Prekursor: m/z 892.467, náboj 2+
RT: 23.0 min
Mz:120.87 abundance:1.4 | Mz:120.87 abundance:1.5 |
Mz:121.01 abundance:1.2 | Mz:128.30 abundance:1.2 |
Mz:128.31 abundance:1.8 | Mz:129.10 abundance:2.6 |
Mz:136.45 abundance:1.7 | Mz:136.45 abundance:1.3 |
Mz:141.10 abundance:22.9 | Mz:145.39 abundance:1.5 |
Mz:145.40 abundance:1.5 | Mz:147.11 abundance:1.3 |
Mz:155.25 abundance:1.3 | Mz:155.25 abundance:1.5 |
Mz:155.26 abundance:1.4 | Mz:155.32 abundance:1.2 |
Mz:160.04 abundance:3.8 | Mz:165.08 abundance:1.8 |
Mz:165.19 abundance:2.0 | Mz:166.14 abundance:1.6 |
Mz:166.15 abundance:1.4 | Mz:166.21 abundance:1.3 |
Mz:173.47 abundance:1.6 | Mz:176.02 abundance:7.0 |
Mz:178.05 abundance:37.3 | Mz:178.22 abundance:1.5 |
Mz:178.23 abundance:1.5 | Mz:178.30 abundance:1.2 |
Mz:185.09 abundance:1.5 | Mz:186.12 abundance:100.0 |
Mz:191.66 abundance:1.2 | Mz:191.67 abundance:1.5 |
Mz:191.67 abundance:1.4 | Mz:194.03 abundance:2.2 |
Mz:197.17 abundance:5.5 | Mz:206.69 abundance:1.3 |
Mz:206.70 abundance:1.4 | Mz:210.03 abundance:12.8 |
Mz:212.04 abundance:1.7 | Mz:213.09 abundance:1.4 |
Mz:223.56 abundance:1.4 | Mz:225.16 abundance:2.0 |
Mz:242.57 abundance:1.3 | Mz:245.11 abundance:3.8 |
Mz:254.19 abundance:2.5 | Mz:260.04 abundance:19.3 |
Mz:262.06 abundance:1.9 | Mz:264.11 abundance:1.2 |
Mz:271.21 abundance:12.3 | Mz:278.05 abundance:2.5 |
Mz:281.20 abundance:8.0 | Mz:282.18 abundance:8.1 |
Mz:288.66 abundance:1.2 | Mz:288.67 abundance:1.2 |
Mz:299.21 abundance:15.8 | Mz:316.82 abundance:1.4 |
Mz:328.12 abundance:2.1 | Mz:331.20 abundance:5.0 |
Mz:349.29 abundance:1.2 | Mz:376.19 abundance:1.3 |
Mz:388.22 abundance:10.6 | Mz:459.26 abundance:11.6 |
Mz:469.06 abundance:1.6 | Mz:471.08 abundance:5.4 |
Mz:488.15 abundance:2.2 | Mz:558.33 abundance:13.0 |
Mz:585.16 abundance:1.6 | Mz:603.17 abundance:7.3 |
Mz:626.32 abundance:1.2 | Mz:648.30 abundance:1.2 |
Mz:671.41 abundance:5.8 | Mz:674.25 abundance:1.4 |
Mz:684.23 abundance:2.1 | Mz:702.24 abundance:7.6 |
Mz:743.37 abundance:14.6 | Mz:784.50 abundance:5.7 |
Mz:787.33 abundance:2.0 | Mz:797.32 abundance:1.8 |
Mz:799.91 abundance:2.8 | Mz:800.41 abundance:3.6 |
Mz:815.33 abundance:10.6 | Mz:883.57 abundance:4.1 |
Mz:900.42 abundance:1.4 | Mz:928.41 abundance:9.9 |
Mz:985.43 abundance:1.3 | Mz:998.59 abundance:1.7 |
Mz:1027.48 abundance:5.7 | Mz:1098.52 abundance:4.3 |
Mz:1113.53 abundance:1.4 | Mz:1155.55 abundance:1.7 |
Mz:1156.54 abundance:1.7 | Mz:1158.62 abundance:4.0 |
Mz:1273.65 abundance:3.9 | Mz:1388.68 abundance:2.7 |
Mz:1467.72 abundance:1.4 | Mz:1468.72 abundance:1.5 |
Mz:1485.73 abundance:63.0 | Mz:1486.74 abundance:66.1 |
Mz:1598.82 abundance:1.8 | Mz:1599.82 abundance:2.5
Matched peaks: y1-H2O (129.10); y1 (147.11); internal-PS (185.09); b1 (186.12); internal-PD (213.09); a2 (271.21); b2-H2O (281.20); b2-NH3 (282.18); b2 (299.21); internal-PDD (328.12); y3 (331.20); y4 (388.22); y5 (459.26); internal-PDDC(cam) (488.15); y6 (558.33); internal-PDDC(cam)D (603.17); b5 (626.32); y7 (671.41); internal-PDDC(cam)DV (702.24); y14(2+) (743.37); y8 (784.50); y15(2+) (799.91); y15(2+) 13C (800.41); y9 (883.57); y10 (998.59); b9 (1113.53); y11 (1158.62); y12 (1273.65); y13 (1388.68); y14-H2O (1467.72); y14-H2O 13C (1468.72); y14 (1485.73); y14 13C (1486.74); y15 (1598.82); y15 13C (1599.82)
Proposed peptide: (cam)-KIPDDC(cam)DVLIVAGPSK 90%
Share of listed intensity explained: 64% | Bonds covered: 14 of 15 | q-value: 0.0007 | Neutral mass: 1782.919 Da | Order not shown by the fragments: P14-S15

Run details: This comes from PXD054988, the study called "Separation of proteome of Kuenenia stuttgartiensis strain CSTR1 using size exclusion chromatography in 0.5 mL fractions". The sample was sourced from Candidatus Kuenenia stuttgartensis. Conditions of this sample: run type: fraction series; strain: CSTR1; material: cell extract; extract: size exclusion fraction F3 (0.5 mL); fraction: F3. Proteolytic enzyme: trypsin. Instrument used: Orbitrap Fusion. Fragmentation used: HCD.